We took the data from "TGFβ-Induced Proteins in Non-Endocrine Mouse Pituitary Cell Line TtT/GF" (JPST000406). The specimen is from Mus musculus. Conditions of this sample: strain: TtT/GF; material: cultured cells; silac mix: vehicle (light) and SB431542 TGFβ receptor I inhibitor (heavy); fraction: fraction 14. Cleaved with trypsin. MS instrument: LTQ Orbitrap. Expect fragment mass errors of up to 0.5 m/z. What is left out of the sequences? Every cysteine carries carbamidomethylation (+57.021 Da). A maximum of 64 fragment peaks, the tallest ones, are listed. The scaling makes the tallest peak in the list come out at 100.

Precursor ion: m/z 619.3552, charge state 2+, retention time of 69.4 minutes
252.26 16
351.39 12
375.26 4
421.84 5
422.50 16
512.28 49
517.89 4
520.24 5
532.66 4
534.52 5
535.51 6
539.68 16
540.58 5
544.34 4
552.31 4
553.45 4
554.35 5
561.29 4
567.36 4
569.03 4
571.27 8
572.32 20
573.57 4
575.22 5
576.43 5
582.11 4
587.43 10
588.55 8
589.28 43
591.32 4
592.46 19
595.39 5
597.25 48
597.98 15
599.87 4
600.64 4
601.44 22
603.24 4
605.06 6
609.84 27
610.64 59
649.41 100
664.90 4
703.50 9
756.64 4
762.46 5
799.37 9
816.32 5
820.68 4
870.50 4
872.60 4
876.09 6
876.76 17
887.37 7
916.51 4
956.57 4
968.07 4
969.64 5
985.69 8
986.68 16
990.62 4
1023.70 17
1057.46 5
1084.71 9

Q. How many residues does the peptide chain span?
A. It contains 12 residues.

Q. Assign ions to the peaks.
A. y(2) at 252.26 | y(3) at 351.39 | y(4) at 422.50 | y(10)++ at 512.28 | y(5) at 535.51 | y(11)++ at 569.03 | b(5)-H2O at 571.27 | b(5)-NH3 at 572.32 | b(5) at 589.28 | y(6) at 592.46 | precursor-H2O++ at 610.64 | y(7) at 649.41 | b(7) at 703.50 | b(9)-NH3 at 870.50 | y(9) at 876.76 | b(10)-NH3 at 969.64 | b(10) at 986.68 | y(10) at 1023.70

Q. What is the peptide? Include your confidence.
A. TLM(+15.99)NLGGLAVAR(+6.02) (confidence 0.99)

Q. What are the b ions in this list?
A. b5, b7 and b10.